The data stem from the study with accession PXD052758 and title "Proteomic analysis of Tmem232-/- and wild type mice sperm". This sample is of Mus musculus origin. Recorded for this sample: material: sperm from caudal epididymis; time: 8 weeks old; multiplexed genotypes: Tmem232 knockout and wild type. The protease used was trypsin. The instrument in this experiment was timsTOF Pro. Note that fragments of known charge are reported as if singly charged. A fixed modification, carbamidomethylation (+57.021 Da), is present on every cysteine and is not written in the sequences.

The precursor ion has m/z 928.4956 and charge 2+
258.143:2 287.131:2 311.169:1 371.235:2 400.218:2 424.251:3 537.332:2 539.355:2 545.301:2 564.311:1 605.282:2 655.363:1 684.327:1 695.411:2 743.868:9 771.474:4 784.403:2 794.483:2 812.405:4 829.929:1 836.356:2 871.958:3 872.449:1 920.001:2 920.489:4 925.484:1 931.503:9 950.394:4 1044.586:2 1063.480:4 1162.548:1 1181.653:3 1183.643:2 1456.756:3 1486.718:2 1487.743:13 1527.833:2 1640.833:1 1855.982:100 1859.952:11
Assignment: ISQAFQHLCLLQEIR (prob. 99%)
Formula: C82H134N24O23S | Precursor mass error: -0.4 ppm | Bond coverage: 9 of 14 | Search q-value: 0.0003 | Organism: Mus musculus
Annotated peaks:
b3-H2O 311.169
b4 400.218
y4 545.301
y10++ 655.363
y6 771.474
b7 812.405
y14++ 871.958
b8 925.484
y7 931.503
y8 1044.586
y9 1181.653
y11 1456.756
y12 1527.833
prec 1855.982